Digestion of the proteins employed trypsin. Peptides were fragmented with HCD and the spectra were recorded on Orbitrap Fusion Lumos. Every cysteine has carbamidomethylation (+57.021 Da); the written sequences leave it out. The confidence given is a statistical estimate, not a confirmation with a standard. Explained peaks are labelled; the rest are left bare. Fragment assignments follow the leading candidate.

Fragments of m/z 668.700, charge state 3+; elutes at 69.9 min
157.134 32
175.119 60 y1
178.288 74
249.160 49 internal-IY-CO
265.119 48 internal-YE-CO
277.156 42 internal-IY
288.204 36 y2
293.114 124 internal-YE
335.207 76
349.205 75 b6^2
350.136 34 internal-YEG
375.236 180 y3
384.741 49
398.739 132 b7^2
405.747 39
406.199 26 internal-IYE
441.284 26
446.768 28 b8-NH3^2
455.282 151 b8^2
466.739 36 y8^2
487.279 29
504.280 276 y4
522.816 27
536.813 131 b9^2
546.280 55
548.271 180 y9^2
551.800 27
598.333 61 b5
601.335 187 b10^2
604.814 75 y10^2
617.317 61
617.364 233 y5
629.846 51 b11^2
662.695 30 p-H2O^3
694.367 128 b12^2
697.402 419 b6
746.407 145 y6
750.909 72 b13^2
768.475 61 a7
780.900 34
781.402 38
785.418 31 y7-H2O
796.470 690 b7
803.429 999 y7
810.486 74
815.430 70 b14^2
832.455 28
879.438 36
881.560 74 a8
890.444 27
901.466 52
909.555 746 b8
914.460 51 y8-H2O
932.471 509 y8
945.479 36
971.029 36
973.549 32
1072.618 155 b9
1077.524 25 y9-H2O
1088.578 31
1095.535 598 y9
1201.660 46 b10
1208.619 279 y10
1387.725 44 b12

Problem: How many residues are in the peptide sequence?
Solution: It contains 17 residues.

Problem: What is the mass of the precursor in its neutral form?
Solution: Computed: 2003.078 Da. Method: (m/z − 1.00728) × 3.

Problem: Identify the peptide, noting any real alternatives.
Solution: {"VLRDNVVIYEGELESLR": "confident, 99%"}